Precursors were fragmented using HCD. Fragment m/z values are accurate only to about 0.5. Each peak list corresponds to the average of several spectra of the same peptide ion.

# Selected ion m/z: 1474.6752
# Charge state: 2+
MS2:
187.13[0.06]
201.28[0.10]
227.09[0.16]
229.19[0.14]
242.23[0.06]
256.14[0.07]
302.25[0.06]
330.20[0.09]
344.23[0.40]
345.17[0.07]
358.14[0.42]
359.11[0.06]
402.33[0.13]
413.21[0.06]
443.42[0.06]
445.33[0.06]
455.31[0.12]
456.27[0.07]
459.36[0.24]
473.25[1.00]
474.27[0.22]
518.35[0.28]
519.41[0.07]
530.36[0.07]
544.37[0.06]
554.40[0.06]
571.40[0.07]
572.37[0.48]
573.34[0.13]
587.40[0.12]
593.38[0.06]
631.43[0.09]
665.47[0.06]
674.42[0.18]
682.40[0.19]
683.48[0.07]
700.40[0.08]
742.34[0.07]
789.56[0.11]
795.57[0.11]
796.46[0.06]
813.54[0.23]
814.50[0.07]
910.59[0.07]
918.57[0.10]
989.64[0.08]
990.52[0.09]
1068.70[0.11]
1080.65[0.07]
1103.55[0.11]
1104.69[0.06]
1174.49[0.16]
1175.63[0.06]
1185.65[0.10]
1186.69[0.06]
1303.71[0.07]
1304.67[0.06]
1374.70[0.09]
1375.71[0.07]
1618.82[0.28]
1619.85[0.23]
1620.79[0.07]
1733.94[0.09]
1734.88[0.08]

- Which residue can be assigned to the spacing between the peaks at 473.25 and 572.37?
  For a gap of 99.12, the match is valine (V), with residue mass 99.07.

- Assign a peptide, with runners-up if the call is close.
  (+42.01)-SDLDVQLPSAFDPFAEANAEDSGAGPGTK
Confidence: 99%

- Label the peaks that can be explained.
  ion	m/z
b2-H2O	227.09
a3	330.20
b3	358.14
b3 M+1	359.11
y4	402.33
a4	445.33
b4-H2O	455.31
y5	459.36
b4	473.25
b4 M+1	474.27
y6	530.36
a5	544.37
b5-H2O	554.40
b5	572.37
b5 M+1	573.34
y7	587.40
y8	674.42
b6-H2O	682.40
b6	700.40
y9	789.56
b7-H2O	795.57
b7	813.54
b7 M+1	814.50
b8	910.59
y10	918.57
y11	989.64
b10 or y22++	1068.70
y12	1103.55
y12 M+1	1104.69
y13	1174.49
y13 M+1	1175.63
y14	1303.71
y14 M+1	1304.67
y15	1374.70
y15 M+1	1375.71
y17	1618.82
y17 M+1	1619.85
y18	1733.94
y18 M+1	1734.88

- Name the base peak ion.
  m/z 473.25 is labelled b4, which refers to the first 4 residues (SDLD), charge 1+.

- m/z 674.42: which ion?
  That's y8 at m/z 674.42, in other words the last 8 residues (SGAGPGTK), charge 1+.

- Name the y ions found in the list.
  y4, y5, y6, y7, y8, y9, y10, y11, y12, y13, y14, y15, y17 and y18.

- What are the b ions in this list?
  b3, b4, b5, b6, b7 and b8.